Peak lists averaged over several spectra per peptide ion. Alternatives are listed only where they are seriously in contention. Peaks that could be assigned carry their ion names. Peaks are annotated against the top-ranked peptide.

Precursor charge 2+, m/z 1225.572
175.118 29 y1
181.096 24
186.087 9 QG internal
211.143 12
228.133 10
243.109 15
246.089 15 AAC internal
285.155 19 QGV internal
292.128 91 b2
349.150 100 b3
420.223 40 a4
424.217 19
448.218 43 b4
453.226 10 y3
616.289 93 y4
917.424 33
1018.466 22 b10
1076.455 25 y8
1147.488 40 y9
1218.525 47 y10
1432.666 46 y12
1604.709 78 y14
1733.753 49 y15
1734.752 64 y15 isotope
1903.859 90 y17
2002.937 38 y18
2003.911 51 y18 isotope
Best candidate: YQGVVGLEGDTLAACLEDYFMR (near certain)
PTMs: none
Share of listed intensity explained: 90%
Backbone bonds with an ion: 13 of 21
From protein: 33 kDa chaperonin (hslO, P0A6Y5)
Order taken from the database: Y1-Q2, G6-L7, G9-D10, T11-L12, C15-D18, F20-M21

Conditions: Sample organism: Escherichia coli. Note that fragmentation was by HCD.